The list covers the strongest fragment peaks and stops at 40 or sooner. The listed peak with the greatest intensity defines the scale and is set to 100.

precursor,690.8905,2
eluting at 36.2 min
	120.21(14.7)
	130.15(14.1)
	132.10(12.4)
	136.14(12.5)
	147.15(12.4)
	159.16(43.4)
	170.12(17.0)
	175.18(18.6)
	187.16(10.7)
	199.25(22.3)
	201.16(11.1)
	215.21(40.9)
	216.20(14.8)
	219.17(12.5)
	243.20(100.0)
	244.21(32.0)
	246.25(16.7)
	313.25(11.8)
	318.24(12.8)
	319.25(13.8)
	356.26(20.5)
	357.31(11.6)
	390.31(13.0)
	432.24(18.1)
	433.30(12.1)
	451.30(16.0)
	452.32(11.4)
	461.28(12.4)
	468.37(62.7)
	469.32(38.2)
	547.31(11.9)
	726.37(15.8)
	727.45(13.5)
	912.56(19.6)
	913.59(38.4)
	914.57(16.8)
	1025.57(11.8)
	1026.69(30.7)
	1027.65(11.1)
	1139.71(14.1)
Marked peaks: 175.18 -> y(1), 468.37 -> y(4), 726.37 -> y(6), 912.56 -> y(8), 1025.57 -> y(9), 243.20 -> b(2), 356.26 -> b(3), 913.59 -> b(8), 215.21 -> a(2), 451.30 -> b(4)-H2O or y(4)-NH3, 914.57 -> b(8)+i
Proposed peptides:
  IEILSVEEPPVR | 99%
Chemical formula: C62H105N15O20
Calculated monoisotopic mass: 1379.7660 Da
Precursor error: +0.3 ppm
Matched intensity: 43%
Bond coverage: 6 of 11
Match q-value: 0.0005
Protein match: Electron transfer flavoprotein subunit beta (410308, A0A7M7R479)
Organism: Apis mellifera
Measured neutral mass: 1379.766 Da
Stretches of unproven order: I1-E2, S5-V6, P9-V11

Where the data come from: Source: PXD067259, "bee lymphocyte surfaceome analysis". The sample originates from Apis mellifera. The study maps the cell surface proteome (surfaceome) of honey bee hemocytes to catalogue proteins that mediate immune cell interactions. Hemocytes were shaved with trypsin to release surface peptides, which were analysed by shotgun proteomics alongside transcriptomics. Protein cleavage by trypsin. MS2 spectra: HCD, acquired on Orbitrap Exploris 240. MS2 resolution: low (0.5 m/z tolerance).